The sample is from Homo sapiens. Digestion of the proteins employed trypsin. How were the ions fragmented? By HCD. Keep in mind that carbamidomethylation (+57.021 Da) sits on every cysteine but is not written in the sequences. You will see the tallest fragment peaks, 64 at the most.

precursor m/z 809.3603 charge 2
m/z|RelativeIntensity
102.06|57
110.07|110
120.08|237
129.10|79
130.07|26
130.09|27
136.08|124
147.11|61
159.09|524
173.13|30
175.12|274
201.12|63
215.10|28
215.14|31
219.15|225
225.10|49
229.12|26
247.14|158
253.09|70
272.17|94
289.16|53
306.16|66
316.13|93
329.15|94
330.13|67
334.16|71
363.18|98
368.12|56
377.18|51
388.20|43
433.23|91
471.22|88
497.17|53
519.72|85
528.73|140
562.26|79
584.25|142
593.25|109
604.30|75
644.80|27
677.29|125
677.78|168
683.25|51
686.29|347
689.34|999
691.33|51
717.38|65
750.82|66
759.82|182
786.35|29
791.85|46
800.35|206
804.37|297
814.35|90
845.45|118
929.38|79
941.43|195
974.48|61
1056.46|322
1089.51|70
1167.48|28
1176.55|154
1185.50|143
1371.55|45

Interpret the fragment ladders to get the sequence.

Precursor m/z 809.3603, charge 2+, neutral mass 1616.706 Da.

The y series goes from the C-terminus, and its starting value is water plus a proton (19.018):
y1 175.12: +156.10 = R
y2 306.16: +131.04 = M
y3 363.18: +57.02 = G
y 689.34: +326.16 = a gap, left open
y 804.37: +115.03 = D
y 941.43: +137.06 = H
y 1056.46: +115.03 = a mass that would fit D
y 1185.50: +129.04 = E
Whole peptide (MH+) minus the last y ion: 432.21 = a gap, left open

For the b series, read from the N-terminus and start from a proton (1.007):
b2 247.14: +246.13 = a gap consistent with F + V
b3 433.23: +186.09 = W
b4 562.26: +129.03 = E
b5 677.29: +115.03 = a mass that would fit D
b6 814.35: +137.06 = H
b7 929.38: +115.03 = D

What the steps support is [246.13]WE[115.03]HD[326.16]GMR; they leave the rest open.

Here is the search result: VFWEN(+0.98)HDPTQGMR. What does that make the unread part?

Gap 246.13 -> VF (246.137)
Gap 115.03 -> N(+0.98) (115.027)
Gap 326.16 -> PTQ (326.159)
Its calculated mass is 1616.704 Da, and the precursor gives 1616.706.

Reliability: confident, 99%
Peak annotations:
| m/z | ion |
|---|---|
| 102.06 | imm(E) |
| 110.07 | imm(H) |
| 120.08 | imm(F) |
| 159.09 | imm(W) |
| 175.12 | y_1 |
| 219.15 | a_2 |
| 225.10 | internal-N(+0.98)H-CO |
| 247.14 | b_2 |
| 253.09 | internal-N(+0.98)H |
| 306.16 | y_2 |
| 316.13 | internal-WE |
| 334.16 | internal-FW |
| 363.18 | y_3 |
| 368.12 | internal-N(+0.98)HD |
| 433.23 | b_3 |
| 471.22 | y_8(2+) |
| 497.17 | internal-EN(+0.98)HD |
| 519.72 | y_9-H2O(2+) |
| 528.73 | y_9(2+) |
| 562.26 | b_4 |
| 584.25 | y_10-H2O(2+) |
| 593.25 | y_10(2+) |
| 677.29 | b_5 |
| 677.78 | y_11-NH3(2+) |
| 686.29 | y_11(2+) |
| 689.34 | y_6 |
| 750.82 | y_12-H2O(2+) |
| 759.82 | y_12(2+) |
| 786.35 | y_7-H2O |
| 800.35 | precursor-H2O(2+) |
| 804.37 | y_7 |
| 814.35 | b_6 |
| 929.38 | b_7 |
| 941.43 | y_8 |
| 1056.46 | y_9 |
| 1167.48 | y_10-H2O |
| 1185.50 | y_10 |